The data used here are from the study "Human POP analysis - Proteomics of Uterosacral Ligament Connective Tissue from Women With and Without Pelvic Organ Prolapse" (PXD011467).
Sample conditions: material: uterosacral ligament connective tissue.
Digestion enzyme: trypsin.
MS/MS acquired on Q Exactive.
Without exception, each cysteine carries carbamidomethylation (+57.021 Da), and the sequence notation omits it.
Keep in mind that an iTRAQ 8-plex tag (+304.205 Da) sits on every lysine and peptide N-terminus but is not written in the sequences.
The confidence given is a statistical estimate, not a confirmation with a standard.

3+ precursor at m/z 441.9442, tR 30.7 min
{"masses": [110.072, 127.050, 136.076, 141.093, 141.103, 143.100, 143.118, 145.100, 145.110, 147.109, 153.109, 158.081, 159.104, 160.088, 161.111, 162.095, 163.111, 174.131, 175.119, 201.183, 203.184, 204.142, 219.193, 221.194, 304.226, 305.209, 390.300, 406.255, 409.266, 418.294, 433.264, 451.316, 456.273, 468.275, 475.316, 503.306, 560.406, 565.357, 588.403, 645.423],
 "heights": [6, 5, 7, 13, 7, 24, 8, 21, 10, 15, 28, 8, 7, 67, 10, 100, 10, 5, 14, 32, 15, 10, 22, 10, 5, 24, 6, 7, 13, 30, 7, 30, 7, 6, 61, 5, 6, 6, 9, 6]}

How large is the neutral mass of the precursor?
First m/z − 1.00728, then × 3: 1322.811 Da.

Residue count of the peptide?
Number of residues: 7.

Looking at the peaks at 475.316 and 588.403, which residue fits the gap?
They sit 113.087 apart, and that matches leucine or isoleucine (L/I) (residue mass 113.084).

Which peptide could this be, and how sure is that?
LGLGNNK
Posterior probability: 0.99
Next best: n/a

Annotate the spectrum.
m/z 305.209: tag ion
m/z 390.300: a(1)
m/z 418.294: b(1)
m/z 451.316: y(1)
m/z 475.316: b(2)
m/z 560.406: a(3)
m/z 565.357: y(2)
m/z 588.403: b(3)
m/z 645.423: b(4)